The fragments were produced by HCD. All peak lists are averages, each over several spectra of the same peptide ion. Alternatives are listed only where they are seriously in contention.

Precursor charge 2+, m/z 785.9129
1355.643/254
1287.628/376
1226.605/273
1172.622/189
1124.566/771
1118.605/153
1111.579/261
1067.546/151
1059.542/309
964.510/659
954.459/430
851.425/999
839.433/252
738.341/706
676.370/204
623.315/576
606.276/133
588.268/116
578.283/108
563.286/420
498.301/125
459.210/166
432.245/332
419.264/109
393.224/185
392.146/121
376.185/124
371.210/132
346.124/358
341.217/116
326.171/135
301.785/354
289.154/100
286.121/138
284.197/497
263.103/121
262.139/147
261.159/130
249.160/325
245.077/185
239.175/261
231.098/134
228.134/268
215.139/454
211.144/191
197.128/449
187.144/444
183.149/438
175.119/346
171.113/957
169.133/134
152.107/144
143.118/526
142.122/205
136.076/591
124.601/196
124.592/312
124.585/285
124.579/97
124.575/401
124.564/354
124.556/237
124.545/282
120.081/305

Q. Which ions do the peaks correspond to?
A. Imm-Y 136.076 | a2 143.118 | b2 171.113 | y2 262.139 | b3 284.197 | y3 432.245 | y4 563.286 | y5 676.370 | y6 839.433 | y7 954.459 | y8 1067.546 | y9 1124.566 | y10 1287.628

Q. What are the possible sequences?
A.
* VALYGIDYLMK(+42.01)DK - 0.98

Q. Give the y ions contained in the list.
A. y2, y3, y4, y5, y6, y7, y8, y9 and y10.